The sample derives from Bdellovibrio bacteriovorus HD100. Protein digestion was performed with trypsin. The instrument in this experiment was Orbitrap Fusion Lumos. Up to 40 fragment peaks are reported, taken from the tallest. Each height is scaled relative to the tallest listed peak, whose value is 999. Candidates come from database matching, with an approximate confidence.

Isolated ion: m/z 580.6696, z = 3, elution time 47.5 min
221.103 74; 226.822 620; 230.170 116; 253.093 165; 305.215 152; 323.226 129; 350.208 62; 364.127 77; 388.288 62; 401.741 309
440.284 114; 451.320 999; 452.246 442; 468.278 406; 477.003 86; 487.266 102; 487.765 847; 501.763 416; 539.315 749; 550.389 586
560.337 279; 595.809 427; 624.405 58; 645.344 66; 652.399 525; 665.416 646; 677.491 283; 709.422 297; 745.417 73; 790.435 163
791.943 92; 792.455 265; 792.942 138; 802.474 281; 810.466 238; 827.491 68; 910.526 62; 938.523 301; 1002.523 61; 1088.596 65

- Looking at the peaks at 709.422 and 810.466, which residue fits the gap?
  The step is 101.044; threonine (T) has residue mass 101.048 and matches it.

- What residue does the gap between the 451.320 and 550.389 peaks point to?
  Gap of 99.069 observed, consistent with residue mass 99.068 for valine (V).

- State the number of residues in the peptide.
  10 residues.

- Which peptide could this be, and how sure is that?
  [TMTpro]-YAIGTQHDVK[TMTpro] 99%

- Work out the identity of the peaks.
  m/z 253.093: internal-HD
m/z 305.215: tag ion
m/z 401.741: y4(2+)
m/z 440.284: a1
m/z 451.320: y1
m/z 468.278: b1
m/z 539.315: b2
m/z 550.389: y2
m/z 595.809: b8(2+)
m/z 624.405: a3
m/z 645.344: b9(2+)
m/z 652.399: b3
m/z 665.416: y3
m/z 709.422: b4
m/z 792.455: b5-H2O
m/z 802.474: y4
m/z 810.466: b5
m/z 910.526: a6
m/z 938.523: b6
m/z 1088.596: y7